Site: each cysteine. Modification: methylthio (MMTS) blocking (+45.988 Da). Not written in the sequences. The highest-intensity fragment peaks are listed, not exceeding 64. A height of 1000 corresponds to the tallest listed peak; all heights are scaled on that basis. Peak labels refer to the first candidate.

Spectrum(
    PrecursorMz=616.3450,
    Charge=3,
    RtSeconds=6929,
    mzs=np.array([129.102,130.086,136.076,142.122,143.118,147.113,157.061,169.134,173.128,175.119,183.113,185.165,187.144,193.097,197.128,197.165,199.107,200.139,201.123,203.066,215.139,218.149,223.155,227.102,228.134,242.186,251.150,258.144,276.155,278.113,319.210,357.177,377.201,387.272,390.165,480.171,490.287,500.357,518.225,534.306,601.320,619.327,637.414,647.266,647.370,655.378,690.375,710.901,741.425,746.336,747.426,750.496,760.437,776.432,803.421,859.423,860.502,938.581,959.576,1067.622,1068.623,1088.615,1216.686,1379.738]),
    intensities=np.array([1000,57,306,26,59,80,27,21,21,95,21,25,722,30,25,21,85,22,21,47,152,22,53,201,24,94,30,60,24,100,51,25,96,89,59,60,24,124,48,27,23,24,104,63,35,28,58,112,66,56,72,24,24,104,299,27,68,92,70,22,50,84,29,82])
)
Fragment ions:
129.102: y1-H2O
130.086: y1-NH3
136.076: Y immonium
147.113: y1
242.186: b2
258.144: y2-H2O
276.155: y2
357.177: int(QEV)
377.201: y3
390.165: int(PEY)
490.287: y4
518.225: int(PEYQ)
601.320: y5-H2O
619.327: y5
647.266: int(PEYQE)
690.375: y11²⁺
746.336: int(PEYQEV)
747.426: y6
803.421: y13²⁺
860.502: y7
959.576: y8
1088.615: y9
1216.686: y10
1379.738: y11
Interpretation: LKPEYQEVIKEITEK (near certain)
Modifications: none | Calculated mass: 1846.0088 Da | Bond coverage: 12 of 14 | Source protein: Squalene synthase ERG9 (ERG9, P29704) | Location: 136-150 | Residues whose order the peaks leave open: L1-K2, P3-E4

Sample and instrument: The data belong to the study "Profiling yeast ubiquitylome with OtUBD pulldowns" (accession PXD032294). The biological material was derived from Saccharomyces cerevisiae. The sample: material: whole cell lysate, affinity pulldown eluate; medium: YPD; time: mid-exponential phase. Digested with trypsin. Instrument for these spectra: Q Exactive.